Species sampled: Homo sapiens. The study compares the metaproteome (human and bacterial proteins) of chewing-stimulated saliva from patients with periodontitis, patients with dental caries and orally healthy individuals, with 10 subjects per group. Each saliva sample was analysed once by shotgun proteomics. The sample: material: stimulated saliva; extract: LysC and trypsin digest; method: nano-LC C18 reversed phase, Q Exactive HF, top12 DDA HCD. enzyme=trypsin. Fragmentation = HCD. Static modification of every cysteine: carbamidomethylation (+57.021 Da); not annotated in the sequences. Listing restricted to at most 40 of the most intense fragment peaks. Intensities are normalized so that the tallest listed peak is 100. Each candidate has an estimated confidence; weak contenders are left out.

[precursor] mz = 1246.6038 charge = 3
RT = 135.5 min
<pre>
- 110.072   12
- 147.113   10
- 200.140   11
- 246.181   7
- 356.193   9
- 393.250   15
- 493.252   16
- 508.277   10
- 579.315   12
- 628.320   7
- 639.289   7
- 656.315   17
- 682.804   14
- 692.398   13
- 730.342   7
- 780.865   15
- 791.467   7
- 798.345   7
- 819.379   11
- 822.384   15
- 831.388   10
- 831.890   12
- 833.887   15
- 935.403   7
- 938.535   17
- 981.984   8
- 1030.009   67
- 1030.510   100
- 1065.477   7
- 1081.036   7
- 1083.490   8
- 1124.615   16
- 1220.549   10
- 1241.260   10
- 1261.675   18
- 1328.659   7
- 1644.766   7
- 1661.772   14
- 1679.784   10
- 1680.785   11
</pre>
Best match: NLQHYYTYHGSLTTPPCTENVHWFVLADFVK, 99%
Bond coverage: 19 of 30; Measured neutral mass: 3736.790 Da
Fragment matches:
<pre>
- 110.072   12 = H immonium
- 147.113   10 = y1
- 200.140   11 = a2
- 246.181   7 = y2
- 356.193   9 = b3
- 393.250   15 = y3
- 493.252   16 = b4
- 508.277   10 = y4
- 579.315   12 = y5
- 628.320   7 = a5
- 639.289   7 = b10²⁺
- 656.315   17 = b5
- 682.804   14 = b11²⁺
- 692.398   13 = y6
- 730.342   7 = b12-H2O²⁺
- 780.865   15 = b13-H2O²⁺
- 791.467   7 = y7
- 798.345   7 = ?
- 819.379   11 = b6
- 822.384   15 = ?
- 831.388   10 = b14-H2O²⁺
- 831.890   12 = b14-H2O²⁺ iso1
- 833.887   15 = ?
- 935.403   7 = ?
- 938.535   17 = y8
- 981.984   8 = ?
- 1030.009   67 = y17²⁺
- 1030.510   100 = y17²⁺ iso1
- 1065.477   7 = b8-H2O
- 1081.036   7 = ?
- 1083.490   8 = b8
- 1124.615   16 = y9
- 1220.549   10 = b9
- 1241.260   10 = ?
- 1261.675   18 = y10
- 1328.659   7 = ?
- 1644.766   7 = ?
- 1661.772   14 = b14-H2O
- 1679.784   10 = b14
- 1680.785   11 = b14 iso1
</pre>